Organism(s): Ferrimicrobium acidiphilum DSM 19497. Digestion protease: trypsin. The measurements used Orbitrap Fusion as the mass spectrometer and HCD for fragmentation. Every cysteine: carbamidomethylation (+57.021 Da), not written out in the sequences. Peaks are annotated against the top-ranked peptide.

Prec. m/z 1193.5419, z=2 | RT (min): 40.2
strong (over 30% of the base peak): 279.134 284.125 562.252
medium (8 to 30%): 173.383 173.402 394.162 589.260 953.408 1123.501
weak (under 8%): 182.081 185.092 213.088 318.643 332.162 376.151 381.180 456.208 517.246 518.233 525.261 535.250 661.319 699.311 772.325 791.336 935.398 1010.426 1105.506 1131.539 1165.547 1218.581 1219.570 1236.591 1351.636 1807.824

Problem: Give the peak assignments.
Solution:
y1	182.081
y2	279.134
y3	394.162
y5	562.252
y6	661.319
b3	332.162
b5	518.233
b6	589.260
b10	953.408
b11	1010.426
b12	1123.501
b13	1236.591
b14	1351.636
y3-H2O	376.151
b9-H2O	772.325
b10-H2O	935.398
b12-H2O	1105.506
b13-H2O	1218.581
int. DP-CO	185.092
int. DP	213.088
int. PAD	284.125
int. PADP	381.180

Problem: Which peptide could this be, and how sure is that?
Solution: AIM[+15.9949]DAASGGYGLIDGTDTVPADPY
Probability: 0.99